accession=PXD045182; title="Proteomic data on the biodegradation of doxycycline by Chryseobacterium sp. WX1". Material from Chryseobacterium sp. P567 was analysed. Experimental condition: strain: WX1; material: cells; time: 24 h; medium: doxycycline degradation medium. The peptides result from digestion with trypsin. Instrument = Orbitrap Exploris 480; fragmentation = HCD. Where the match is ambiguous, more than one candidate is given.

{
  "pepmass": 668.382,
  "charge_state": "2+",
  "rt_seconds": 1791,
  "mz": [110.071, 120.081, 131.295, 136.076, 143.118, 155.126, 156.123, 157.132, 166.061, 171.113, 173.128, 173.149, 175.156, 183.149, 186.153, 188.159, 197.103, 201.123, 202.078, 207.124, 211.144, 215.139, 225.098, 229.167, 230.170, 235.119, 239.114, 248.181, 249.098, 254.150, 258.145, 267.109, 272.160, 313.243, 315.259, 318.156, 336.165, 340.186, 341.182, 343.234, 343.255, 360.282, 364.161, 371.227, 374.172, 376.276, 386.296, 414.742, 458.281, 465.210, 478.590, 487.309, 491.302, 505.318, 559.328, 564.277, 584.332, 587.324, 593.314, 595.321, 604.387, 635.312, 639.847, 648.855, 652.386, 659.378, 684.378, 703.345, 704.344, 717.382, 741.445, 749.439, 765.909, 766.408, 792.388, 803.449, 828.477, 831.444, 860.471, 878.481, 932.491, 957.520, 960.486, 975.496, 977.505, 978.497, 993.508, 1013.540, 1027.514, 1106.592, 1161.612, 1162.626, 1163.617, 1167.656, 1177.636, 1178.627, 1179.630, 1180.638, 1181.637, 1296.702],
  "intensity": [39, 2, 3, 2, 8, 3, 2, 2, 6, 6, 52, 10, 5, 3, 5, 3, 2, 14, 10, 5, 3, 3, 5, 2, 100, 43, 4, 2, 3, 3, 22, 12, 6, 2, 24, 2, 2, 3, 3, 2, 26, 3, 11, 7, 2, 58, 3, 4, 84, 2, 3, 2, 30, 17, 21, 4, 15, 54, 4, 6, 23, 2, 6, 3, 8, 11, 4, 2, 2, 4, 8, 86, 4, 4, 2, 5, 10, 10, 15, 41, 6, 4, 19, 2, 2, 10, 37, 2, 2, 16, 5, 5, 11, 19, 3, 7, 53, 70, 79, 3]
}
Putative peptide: (+229.16)-IDEPFEK(+229.16) (0.99)
PTMs: a TMT 6/10/11-plex tag on the N-terminus and a TMT 6/10/11-plex tag on K7 | Theoretical neutral mass: 1334.7488 Da | Share of listed intensity explained: 45% | Cleavages seen: 6 of 6 | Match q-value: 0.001 | Measured neutral mass: 1334.749 Da | Residues whose order the peaks leave open: none
Peaks accounted for: Imm-F at 120.081, intact tag at 230.170, a1 at 315.259, b1 at 343.255, internal-EPF at 374.172, y1 at 376.276, b2 at 458.281, y2-H2O at 487.309, y2 at 505.318, a3 at 559.328, b3 at 587.324, y3 at 652.386, precursor-H2O++ at 659.378, b4 at 684.378, y4 at 749.439, a5 at 803.449, b5 at 831.444, y5-H2O at 860.471, y5 at 878.481, a6 at 932.491, b6 at 960.486, y6-H2O at 975.496, y6 at 993.508